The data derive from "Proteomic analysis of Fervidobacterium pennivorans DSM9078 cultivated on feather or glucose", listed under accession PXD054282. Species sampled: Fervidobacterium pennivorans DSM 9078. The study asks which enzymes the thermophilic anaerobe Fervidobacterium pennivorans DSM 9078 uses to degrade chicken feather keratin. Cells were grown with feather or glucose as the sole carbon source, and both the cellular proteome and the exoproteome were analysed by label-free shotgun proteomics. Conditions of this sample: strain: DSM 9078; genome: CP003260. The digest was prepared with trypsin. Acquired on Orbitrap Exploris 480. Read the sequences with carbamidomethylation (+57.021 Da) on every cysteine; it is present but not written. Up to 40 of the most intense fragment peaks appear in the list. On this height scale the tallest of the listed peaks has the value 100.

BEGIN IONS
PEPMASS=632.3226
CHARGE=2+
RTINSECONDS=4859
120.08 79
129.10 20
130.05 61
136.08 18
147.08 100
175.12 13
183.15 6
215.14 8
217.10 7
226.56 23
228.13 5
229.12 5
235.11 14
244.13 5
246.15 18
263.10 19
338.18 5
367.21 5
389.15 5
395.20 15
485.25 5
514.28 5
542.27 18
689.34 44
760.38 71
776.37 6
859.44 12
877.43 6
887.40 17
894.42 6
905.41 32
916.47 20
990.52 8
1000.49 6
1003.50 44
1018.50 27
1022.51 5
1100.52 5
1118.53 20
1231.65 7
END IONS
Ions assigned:
  120.08 F immonium
  130.05 y1-17
  147.08 y1
  217.10 int(FS-18)
  228.13 y2-18
  229.12 y2-17
  235.11 int(FS)
  246.15 y2
  338.18 int(SIH)
  367.21 a4
  395.20 b4
  485.25 int(SIHF)
  514.28 a5
  542.27 b5
  689.34 b6
  776.37 b7
  887.40 b8-18
  905.41 b8
  1000.49 b9-18
  1018.50 b9
Likeliest peptide: GSIHFFSELVQ
Chance of being right: 0.99
Theoretical neutral mass: 1262.6295 Da
Mass error: +0.9 ppm
Share of listed intensity explained: 60%
Bond coverage: 7 of 10
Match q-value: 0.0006
Organism: Fervidobacterium pennivorans
Precursor neutral mass: 1262.631 Da
Specificity: one end was not made by the enzyme
Residues the ladder does not order: G1-H4